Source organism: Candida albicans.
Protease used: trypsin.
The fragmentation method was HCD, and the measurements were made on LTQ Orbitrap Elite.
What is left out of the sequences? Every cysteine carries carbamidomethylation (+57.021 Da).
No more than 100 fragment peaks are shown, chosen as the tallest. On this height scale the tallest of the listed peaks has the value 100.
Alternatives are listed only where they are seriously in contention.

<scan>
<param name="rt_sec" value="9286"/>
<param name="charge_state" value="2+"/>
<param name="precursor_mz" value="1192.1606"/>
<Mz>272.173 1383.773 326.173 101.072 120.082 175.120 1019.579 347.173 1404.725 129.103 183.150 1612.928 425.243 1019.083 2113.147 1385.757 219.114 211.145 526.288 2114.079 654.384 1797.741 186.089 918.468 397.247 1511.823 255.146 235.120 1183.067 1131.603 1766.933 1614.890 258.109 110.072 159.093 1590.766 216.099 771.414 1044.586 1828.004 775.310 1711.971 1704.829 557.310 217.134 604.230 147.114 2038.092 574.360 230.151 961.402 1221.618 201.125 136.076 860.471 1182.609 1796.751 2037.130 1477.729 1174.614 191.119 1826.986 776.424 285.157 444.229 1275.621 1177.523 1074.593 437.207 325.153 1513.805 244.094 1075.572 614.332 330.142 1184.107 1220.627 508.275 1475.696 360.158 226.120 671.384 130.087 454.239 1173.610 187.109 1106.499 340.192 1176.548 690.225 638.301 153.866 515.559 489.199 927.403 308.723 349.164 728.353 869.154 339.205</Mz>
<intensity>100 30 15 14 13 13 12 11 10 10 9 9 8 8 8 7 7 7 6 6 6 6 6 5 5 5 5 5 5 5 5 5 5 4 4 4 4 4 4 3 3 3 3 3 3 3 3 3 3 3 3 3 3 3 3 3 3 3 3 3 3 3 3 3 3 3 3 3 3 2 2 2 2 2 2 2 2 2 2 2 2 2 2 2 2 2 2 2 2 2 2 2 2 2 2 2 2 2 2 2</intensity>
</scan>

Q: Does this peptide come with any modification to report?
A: No modification to report.

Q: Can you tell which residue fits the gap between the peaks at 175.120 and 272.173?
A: The two peaks differ by 97.053; this matches proline (P), residue mass 97.053.

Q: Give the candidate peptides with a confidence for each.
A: FAQPIDVTKPIEAIFVLNDPR
Probability correct: 0.99

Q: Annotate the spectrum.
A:
| m/z | ion |
|---|---|
| 175.120 | y1 |
| 272.173 | y2 |
| 614.332 | y5 |
| 860.471 | y7 |
| 1044.586 | y9 |
| 1173.610 | y10 |
| 1383.773 | y12 |
| 1612.928 | y14 |
| 1711.971 | y15 |
| 1826.986 | y16 |
| 2037.130 | y18 |
| 1019.083 | y18++ |
| 219.114 | b2 |
| 347.173 | b3 |
| 444.229 | b4 |
| 557.310 | b5 |
| 771.414 | b7 |
| 255.146 | y2-NH3 |
| 1074.593 | y19-NH3++ |
| 330.142 | b3-NH3 |
| 191.119 | a2 |
| 183.150 | int(PI-CO) |
| 201.125 | int(VT) |
| 211.145 | int(PI) |
| 226.120 | int(QP) |
| 230.151 | int(TK) |
| 326.173 | int(PID) |
| 339.205 | int(QPI) |
| 340.192 | int(PIE) |
| 425.243 | int(PIDV) |
| 526.288 | int(PIDVT) |
| 654.384 | int(PIDVTK) |
| 671.384 | int(PIEAIF) |
| 101.072 | imm Q |
| 120.082 | imm F |
| 1019.579 | y18++ M+1 |
| 1174.614 | y10 M+1 |
| 1828.004 | y16 M+1 |

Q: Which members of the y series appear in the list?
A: y1, y2, y5, y7, y9, y10, y12, y14, y15, y16 and y18.

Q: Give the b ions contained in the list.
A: b2, b3, b4, b5 and b7.

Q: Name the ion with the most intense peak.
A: m/z 272.173 corresponds to y2, i.e. the last 2 residues (PR), charge 1+.